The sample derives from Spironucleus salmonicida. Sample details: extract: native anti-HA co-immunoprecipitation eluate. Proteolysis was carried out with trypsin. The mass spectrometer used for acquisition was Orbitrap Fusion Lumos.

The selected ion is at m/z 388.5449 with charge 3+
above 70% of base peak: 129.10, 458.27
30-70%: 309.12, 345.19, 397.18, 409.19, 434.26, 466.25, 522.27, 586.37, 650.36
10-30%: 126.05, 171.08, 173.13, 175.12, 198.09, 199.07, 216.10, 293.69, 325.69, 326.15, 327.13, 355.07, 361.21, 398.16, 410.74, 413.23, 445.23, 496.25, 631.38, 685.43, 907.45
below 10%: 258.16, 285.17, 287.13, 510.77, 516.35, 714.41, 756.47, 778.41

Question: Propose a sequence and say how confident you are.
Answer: QSQAVKLSM(ox)R (0.99)

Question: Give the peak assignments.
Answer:
y1 175.12
b2-H2O 198.09
b2-NH3 199.07
b2 216.10
y2-CH4SO 258.16
internal SQA 287.13
y5-CH4SO^2+ 293.69
y5^2+ 325.69
b3-H2O 326.15
b3-NH3 327.13
y3-CH4SO 345.19
b4-H2O 397.18
b4-NH3 398.16
y3 409.19
y7^2+ 410.74
b8-NH3^2+ 413.23
y4-CH4SO 458.27
y8-NH3^2+ 466.25
b5-H2O 496.25
y4 522.27
y5-CH4SO 586.37
y5 650.36
y6-CH4SO 685.43
y7-CH4SO 756.47

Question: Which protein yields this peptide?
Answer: Clathrin heavy chain (SS50377_14164, V6LQ88), residues 356 to 365.